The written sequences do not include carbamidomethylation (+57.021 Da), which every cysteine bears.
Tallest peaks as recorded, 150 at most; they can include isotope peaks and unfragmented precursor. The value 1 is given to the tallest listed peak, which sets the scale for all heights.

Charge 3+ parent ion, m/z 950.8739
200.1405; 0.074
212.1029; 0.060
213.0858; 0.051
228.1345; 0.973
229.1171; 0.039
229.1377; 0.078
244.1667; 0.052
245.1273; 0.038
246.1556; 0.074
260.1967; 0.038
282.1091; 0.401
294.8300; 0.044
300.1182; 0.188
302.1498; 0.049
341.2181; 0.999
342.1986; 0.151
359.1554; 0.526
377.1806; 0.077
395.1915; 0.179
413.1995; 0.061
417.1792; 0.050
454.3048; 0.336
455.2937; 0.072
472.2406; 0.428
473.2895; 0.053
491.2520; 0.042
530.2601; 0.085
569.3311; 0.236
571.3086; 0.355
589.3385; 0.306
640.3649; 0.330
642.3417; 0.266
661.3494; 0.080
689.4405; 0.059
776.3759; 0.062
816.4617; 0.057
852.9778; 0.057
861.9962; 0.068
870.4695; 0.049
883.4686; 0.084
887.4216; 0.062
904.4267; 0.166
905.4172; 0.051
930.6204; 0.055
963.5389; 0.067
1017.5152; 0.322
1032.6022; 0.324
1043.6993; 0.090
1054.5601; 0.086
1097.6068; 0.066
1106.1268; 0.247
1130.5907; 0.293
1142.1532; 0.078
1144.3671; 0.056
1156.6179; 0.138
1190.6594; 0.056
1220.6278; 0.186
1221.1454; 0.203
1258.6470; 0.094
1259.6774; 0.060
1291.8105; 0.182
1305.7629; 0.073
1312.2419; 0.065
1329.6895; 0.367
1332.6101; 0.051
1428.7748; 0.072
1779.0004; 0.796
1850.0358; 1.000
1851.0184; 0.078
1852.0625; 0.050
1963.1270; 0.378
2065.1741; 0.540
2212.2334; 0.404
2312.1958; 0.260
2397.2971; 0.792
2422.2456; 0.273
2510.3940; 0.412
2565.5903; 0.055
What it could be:
1. (+43.01)-AILLDAFTIAGSDEVTFILKKMAVLK, 0.80
Precursor neutral mass: 2849.600 Da
Annotation:
m/z 200.14: a2
m/z 228.13: b2
m/z 229.12: int. LD
m/z 229.14: b2 iso1
m/z 260.20: y2
m/z 341.22: b3
m/z 454.30: b4
m/z 569.33: b5
m/z 640.36: b6
m/z 689.44: y6
m/z 852.98: y15-17^2
m/z 870.47: b8-18
m/z 930.62: y8
m/z 1032.60: y19^2
m/z 1043.70: y9
m/z 1097.61: y20-17^2
m/z 1106.13: y20^2
m/z 1190.66: y22-17^2
m/z 1291.81: y11
m/z 1312.24: y24^2
m/z 1779.00: y16
m/z 1850.04: y17
m/z 1963.13: y18
m/z 2397.30: y22
m/z 2510.39: y23

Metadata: This one is from Nematostella vectensis. The proteins had been digested by trypsin. Data acquired on Q Exactive. The software merged each recognised isotope cluster into one peak at charge 1.